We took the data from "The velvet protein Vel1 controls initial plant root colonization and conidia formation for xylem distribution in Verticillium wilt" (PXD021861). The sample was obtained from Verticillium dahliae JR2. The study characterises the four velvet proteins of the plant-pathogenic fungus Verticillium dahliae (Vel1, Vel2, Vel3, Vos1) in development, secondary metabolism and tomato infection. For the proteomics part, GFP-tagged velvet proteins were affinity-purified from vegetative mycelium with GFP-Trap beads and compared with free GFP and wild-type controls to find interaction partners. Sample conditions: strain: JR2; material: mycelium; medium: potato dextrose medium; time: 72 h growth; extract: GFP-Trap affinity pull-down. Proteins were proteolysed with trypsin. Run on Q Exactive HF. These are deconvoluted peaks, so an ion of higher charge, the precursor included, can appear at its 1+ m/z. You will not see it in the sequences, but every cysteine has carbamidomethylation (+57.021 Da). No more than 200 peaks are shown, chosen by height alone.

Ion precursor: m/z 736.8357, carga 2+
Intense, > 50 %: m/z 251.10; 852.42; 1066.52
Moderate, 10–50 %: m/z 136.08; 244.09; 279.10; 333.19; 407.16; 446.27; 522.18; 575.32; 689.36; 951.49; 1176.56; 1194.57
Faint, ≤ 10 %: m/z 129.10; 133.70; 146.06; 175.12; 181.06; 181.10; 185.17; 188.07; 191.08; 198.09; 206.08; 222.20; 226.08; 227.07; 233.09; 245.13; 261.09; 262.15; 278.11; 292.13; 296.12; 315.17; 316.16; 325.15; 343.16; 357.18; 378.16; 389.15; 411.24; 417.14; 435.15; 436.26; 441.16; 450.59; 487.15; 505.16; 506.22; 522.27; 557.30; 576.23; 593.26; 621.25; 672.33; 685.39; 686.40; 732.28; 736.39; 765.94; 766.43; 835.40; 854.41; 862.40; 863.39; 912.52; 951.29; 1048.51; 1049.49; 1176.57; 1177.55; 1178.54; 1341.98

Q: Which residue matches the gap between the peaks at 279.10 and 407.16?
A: It works out to 128.06, which fits glutamine (Q) (residue mass 128.06).

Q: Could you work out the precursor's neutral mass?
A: Evaluating 2 × (m/z − 1.00728) gives 1471.657 Da.

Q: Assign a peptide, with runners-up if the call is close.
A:
#1 DYQDVYNEIASR (very strong)

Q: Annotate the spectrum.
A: 175.12 y1, 262.15 y2, 333.19 y3, 446.27 y4, 575.32 y5, 689.36 y6, 852.42 y7, 951.49 y8, 1066.52 y9, 1194.57 y10, 279.10 b2, 407.16 b3, 522.18 b4, 621.25 b5, 245.13 y2-NH3, 316.16 y3-NH3, 557.30 y5-H2O, 672.33 y6-NH3, 835.40 y7-NH3, 1048.51 y9-H2O, 1049.49 y9-NH3, 1176.56 y10-H2O, 261.09 b2-H2O, 389.15 b3-H2O, 505.16 b4-NH3, 251.10 a2, 244.09 int. QD, 278.11 int. YN, 292.13 int. YQ, 343.16 int. QDV, 357.18 int. NEI, 378.16 int. DVY, 136.08 imm Y

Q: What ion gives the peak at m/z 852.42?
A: The peak at m/z 852.42 is the ion y7, which here means the last 7 residues (YNEIASR), charge 1+.

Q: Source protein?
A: Peroxidase (VDGE_03116, A0A444RWH5), residues 96 to 107 (not unique: other genes encoding it, 1).

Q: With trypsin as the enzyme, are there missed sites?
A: No.